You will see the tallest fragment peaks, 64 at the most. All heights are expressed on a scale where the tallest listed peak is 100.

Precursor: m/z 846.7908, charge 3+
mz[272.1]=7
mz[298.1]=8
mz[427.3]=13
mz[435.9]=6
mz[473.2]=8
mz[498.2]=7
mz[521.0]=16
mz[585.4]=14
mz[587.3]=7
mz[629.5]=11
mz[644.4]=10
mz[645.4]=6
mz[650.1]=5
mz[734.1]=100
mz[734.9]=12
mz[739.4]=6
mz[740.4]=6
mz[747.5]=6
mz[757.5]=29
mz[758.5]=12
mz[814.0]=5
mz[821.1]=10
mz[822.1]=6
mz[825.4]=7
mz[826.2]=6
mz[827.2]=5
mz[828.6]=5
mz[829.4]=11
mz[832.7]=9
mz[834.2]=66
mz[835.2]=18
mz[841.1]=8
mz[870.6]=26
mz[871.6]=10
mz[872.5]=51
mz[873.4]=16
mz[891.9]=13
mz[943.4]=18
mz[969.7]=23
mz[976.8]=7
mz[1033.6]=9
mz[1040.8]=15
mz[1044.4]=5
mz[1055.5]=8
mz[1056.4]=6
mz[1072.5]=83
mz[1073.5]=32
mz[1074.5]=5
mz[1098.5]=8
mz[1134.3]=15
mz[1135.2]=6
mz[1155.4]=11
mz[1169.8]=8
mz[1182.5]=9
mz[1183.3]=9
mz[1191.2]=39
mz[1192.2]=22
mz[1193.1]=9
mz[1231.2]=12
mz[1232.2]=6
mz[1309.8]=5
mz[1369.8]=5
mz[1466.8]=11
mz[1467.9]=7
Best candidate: (tmt)-NENGIDAEPAEEAVIQK(tmt)PR (confident)
Modifications: a TMT 6/10/11-plex tag on the N-terminus and a TMT 6/10/11-plex tag on K17
Molecular formula: C103[13C]8H182N28[15N]2O37
Theoretical neutral mass: 2537.3491 Da
Share of listed intensity explained: 68%
Bonds covered: 14 of 18
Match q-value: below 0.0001
Organism: Homo sapiens
Residues the ladder does not order: N1-E2, I5-D6, P9-A10, I15-Q16
Interpreted peaks: 272.1 [y2] | 435.9 [y5²⁺] | 473.2 [b2] | 521.0 [y7²⁺] | 585.4 [b9²⁺ or y8²⁺] | 587.3 [b3] | 629.5 [y3] | 644.4 [b4] | 650.1 [y9²⁺] | 734.1 [y11²⁺] | 739.4 [b5-H2O] | 757.5 [y4 or b5] | 834.2 [y13²⁺] | 870.6 [y5] | 871.6 [y5 13C] | 872.5 [b6] | 873.4 [b6 13C] | 891.9 [y14²⁺ or b15²⁺] | 943.4 [b7] | 969.7 [y6] | 976.8 [y16²⁺] | 1033.6 [y17²⁺] | 1040.8 [y7] | 1055.5 [b8-NH3] | 1056.4 [b8-NH3 13C] | 1072.5 [b8] | 1073.5 [b8 13C] | 1134.3 [b17²⁺] | 1169.8 [y8] | 1182.5 [b18²⁺] | 1466.8 [y11] | 1467.9 [y11 13C]

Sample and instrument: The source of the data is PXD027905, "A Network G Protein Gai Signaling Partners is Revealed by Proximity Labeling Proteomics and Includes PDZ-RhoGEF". Sample species: Homo sapiens. Protease used: trypsin. These are CID spectra acquired on Orbitrap Fusion. MS2 resolution: low (0.5 m/z tolerance).